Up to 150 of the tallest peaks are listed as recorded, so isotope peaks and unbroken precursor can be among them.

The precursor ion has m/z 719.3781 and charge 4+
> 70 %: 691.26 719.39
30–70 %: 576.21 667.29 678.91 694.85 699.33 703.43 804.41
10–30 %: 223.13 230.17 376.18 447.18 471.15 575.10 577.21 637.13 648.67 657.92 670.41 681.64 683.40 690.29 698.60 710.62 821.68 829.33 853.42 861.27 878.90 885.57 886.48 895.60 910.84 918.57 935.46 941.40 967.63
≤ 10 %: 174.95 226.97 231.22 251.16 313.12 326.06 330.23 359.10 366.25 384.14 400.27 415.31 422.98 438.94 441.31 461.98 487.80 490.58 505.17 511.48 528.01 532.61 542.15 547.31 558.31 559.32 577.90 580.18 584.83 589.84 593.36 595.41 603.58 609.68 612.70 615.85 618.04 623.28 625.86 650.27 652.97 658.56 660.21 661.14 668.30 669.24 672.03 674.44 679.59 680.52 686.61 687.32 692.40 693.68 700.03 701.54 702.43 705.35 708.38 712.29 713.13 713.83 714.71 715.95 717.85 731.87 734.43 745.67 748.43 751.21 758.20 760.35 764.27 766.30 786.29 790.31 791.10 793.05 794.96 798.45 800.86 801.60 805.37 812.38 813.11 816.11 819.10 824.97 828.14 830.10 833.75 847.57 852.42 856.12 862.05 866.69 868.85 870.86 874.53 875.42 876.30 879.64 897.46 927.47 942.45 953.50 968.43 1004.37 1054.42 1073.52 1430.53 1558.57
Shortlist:
- (+229.16)-M(+15.99)QPPEK(+229.16)ET(+79.97)PEVLHLDEAK(+229.16) - 99%
Molecular formula: C115[13C]12H208N26[15N]3O41PS
Calculated monoisotopic mass: 2873.4854 Da
Cleavages seen: 11 of 17
Species: Homo sapiens
Observed mass: 2873.483 Da
Explained peaks: 359.10 y1-NH3, 376.18 y1, 447.18 y2, 471.15 y6++, 505.17 b2, 576.21 y3, 577.21 y3 isotope, 657.92 b7++, 690.29 y10++, 691.26 y4, 692.40 y4 isotope, 694.85 parent-H3PO4++++, 699.33 b4 or b8-H3PO4++, 731.87 y11-H3PO4++, 804.41 y5, 805.37 y5 isotope, 812.38 b10-H3PO4++, 861.27 b10++, 910.84 b11++, 918.57 b12-H3PO4++, 941.40 y6, 942.45 y6 isotope, 967.63 b12++, 1054.42 y7

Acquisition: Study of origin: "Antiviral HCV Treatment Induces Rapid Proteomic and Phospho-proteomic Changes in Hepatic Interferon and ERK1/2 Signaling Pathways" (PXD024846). Organism(s): Homo sapiens. Acquired on Orbitrap Fusion. Fragment masses are of low resolution, good to about 0.5 m/z.